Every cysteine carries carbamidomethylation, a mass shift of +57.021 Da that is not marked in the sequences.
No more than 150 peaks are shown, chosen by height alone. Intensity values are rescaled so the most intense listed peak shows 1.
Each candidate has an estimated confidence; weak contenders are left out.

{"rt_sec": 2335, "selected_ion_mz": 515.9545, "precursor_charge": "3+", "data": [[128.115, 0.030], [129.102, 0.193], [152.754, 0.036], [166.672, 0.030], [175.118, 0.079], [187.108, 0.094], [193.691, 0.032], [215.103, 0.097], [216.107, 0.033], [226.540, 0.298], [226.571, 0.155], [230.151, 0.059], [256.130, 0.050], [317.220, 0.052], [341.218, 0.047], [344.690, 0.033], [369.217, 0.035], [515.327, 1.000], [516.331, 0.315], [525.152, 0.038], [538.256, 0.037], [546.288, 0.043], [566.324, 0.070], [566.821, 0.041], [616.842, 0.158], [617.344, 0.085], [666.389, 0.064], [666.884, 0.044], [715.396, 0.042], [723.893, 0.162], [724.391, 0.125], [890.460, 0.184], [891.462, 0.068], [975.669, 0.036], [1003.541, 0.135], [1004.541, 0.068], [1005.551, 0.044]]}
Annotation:
175.12	y(1)+ +R
546.29	y(4)+ +ELE
890.46	y(7)+ +SEK
1003.54	y(8)+ +L
566.32	y(9)++ +K
616.84	y(10)++ +T
666.39	y(11)++ +V
723.89	y(12)++ +D
215.10	b(2)+ +VD
187.11	a(2)+
230.15	int(TK)
216.11	b(2)+ iso1
566.82	y(9)++ iso1
617.34	y(10)++ iso1
724.39	y(12)++ iso1
891.46	y(7)+ iso1
1004.54	y(8)+ iso1
1005.55	y(8)+ iso2
First choice: VDVTKLSEKELER
Estimated probability: 99%
Formula: C66H116N18O24; Precursor mass error: +0.4 ppm; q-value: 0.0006; Order not shown by the fragments: S7-K9, E10-E12

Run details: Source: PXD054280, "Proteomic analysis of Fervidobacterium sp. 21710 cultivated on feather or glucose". Sample details: organism: Fervidobacterium sp; strain: DSM 21710; genome: CP126500. Peptides were produced with trypsin as the protease. The measurements were made on Orbitrap Exploris 480.